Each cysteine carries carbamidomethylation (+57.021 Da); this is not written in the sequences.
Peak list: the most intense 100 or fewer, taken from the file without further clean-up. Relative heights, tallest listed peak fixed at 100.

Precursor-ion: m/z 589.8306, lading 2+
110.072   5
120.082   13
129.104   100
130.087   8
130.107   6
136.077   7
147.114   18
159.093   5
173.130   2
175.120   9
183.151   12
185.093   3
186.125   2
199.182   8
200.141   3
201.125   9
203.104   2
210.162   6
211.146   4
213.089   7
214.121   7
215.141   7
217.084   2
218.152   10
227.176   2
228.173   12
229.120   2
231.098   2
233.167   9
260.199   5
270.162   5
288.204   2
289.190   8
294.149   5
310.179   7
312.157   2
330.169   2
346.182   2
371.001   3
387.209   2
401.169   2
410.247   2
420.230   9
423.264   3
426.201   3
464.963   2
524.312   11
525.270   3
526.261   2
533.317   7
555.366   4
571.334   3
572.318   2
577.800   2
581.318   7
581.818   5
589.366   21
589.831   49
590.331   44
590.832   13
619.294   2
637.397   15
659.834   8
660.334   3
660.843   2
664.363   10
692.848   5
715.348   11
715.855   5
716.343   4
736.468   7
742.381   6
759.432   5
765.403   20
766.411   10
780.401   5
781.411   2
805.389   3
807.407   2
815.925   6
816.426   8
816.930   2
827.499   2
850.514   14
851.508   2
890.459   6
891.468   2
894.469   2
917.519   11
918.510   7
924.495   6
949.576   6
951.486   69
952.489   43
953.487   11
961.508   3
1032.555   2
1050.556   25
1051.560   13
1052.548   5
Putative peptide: KVWTMLMAAK (99%)
Formula: C54H91N13O12S2
Calculated monoisotopic mass: 1177.6352 Da
Matched intensity: 61%
Cleavages seen: 9 of 9
Source protein: Kinesin-like protein KIF3A (KIF3A, Q9Y496)
Organism: Homo sapiens
Neutral mass: 1177.647 Da
Fragment matches:
mz,ion
129.104,y1-18
130.087,y1-17
130.107,y1-18 isotope
147.114,y1
159.093,immonium W
200.141,y2-18
201.125,y2-17
210.162,b2-18
211.146,b2-17
218.152,y2
228.173,b2
289.190,y3
346.182,internal TML
387.209,internal VWT
420.230,y4
533.317,y5
581.318,p-17^2
581.818,p-17^2 isotope
589.831,p^2
590.331,p^2 isotope
590.832,p^2 2nd isotope
664.363,y6
759.432,b6
765.403,y7
766.411,y7 isotope
951.486,y8
952.489,y8 isotope
953.487,y8 2nd isotope
961.508,b8
1032.555,b9
1050.556,y9
1051.560,y9 isotope

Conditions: Taxonomy: Homo sapiens. Protein cleavage by trypsin. Fragmentation technique: HCD.